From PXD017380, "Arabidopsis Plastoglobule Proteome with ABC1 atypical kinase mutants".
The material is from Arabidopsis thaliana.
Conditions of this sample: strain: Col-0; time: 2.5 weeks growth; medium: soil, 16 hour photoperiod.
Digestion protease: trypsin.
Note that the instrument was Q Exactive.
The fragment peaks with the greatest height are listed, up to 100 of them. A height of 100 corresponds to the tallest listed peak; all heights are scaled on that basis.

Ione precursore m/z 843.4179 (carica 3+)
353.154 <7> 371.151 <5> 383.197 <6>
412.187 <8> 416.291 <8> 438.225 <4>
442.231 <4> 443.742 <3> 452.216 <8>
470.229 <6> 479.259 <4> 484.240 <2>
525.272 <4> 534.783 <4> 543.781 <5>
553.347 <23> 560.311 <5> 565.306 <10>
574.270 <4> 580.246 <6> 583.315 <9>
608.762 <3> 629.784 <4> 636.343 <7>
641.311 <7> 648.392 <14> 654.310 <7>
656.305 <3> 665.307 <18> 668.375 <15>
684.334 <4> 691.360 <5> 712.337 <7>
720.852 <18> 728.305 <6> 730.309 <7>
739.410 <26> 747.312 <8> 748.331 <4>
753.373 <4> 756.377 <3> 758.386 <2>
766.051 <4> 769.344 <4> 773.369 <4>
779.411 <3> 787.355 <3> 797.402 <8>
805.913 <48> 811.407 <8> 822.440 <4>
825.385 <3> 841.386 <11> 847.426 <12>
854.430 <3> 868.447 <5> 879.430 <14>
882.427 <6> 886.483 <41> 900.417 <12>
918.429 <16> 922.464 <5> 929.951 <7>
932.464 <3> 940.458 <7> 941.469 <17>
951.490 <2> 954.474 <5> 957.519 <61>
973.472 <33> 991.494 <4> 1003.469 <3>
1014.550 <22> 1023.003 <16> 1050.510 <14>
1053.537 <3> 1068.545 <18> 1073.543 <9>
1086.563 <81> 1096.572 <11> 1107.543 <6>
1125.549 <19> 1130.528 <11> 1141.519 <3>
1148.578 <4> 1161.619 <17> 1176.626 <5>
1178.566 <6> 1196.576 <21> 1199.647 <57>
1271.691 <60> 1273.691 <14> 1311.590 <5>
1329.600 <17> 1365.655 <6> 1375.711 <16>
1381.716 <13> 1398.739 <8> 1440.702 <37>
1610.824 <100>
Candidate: IGPDTVSTM[+15.9949]PDQALEAFADHGIVK, near certain
Mods: oxidation on M9
Formula: C110H174N28O38S
Intensity explained: 58%
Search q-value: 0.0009
Observed mass: 2527.232 Da
Cleavage: one end was not made by the enzyme
Stretches of unproven order: I1-D4, P10-D11, Q12-A13, G21-K24
Assigned peaks: y4 416.291; y5 553.347; y6 668.375; y7 739.410; y8 886.483; y8++ 443.742; y9 957.519; y9++ 479.259; y10 1086.563; y10++ 543.781; y11 1199.647; y13 1398.739; y15 1610.824; y15++ 805.913; y16++ 879.430; y17++ 929.951; y18++ 973.472; y19++ 1023.003; y20++ 1073.543; b4 383.197; b5 484.240; b6 583.315; b9 918.429; b13 1329.600; y10-H2O 1068.545; y10-H2O++ 534.783; y13-NH3 1381.716; y13-NH3++ 691.360; y15-NH3++ 797.402; y18-CH4SO++ 941.469; b6-H2O 565.306; b8-H2O 753.373; b9-CH4SO 854.430; b9-H2O 900.417; b13-H2O 1311.590; internal PDQA 412.187; internal QALE 442.231; internal PDQAL 525.272; internal PDQALE 654.310